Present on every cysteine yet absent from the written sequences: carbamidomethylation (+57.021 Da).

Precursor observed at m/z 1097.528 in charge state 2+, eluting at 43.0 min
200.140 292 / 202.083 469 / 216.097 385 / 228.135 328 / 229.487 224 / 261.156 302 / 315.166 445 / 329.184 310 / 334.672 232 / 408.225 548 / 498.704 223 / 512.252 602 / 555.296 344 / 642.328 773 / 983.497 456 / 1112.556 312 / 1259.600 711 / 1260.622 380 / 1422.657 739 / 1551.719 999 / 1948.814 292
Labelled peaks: 261.156 [y2] | 408.225 [y3] | 555.296 [y4] | 642.328 [y5] | 983.497 [y8] | 1112.556 [y9] | 1259.600 [y10] | 1422.657 [y11] | 1551.719 [y12] | 202.083 [b2] | 315.166 [b3] | 512.252 [b5-H2O] | 200.140 [internal LN-CO] | 216.097 [internal NT] | 228.135 [internal LN] | 329.184 [internal LNT]
Proposed sequence: NSLNTIEYFENNLSFFNK (near certain)
Modified residues: none
Formula: C100H144N24O32
Calculated monoisotopic mass: 2193.0378 Da
Explained intensity: 86%
Bond coverage: 11 of 17
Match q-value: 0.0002

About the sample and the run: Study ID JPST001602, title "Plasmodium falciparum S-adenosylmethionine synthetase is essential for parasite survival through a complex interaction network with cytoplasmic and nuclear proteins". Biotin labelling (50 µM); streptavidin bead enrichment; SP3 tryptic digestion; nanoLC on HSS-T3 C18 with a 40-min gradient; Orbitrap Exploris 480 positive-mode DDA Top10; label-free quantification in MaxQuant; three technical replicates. Experimental condition: organism: Plasmodium falciparum; strain: NF54; extract: streptavidin pull-down of biotinylated proteins; method: nanoLC-MS/MS Orbitrap Exploris 480 DDA positive mode. Proteolysis: trypsin. Fragmentation by HCD.